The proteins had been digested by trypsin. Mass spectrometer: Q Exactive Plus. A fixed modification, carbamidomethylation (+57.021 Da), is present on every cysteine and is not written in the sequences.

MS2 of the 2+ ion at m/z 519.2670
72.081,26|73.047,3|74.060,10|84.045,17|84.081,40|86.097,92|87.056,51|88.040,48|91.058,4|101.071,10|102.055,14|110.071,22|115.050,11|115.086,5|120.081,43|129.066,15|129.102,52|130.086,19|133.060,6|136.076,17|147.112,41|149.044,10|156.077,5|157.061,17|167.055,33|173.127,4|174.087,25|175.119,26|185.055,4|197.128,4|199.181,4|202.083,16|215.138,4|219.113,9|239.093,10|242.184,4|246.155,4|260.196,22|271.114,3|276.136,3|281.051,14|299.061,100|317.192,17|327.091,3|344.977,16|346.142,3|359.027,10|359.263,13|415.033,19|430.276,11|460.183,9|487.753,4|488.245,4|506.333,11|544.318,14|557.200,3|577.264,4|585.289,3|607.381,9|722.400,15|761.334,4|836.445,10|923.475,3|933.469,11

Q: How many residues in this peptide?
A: The peptide is 9 residues long.

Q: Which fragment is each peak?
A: y1 +K at 147.112 | y2 +L at 260.196 | y3 +V at 359.263 | y4 +F at 506.333 | y5 +T at 607.381 | y6 +D at 722.400 | y7 +N at 836.445 | y8 +S at 923.475 | b2 +NS at 202.083 | y1-H2O at 129.102 | y1-NH3 at 130.086 | y2-H2O at 242.184 | b2-NH3 at 185.055 | a1 at 87.056 | a2 at 174.087 | imm V at 72.081 | imm T at 74.060 | imm K-NH3 at 84.081 | imm L/I at 86.097 | imm D at 88.040 | imm F at 120.081

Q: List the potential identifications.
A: NSNDTFVLK - 99%

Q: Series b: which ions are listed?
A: b2.

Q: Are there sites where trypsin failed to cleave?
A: Missed sites: 0.

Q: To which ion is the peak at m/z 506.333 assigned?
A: m/z: 506.333 | Ion: y4 | Description: the last 4 residues (FVLK), charge 1+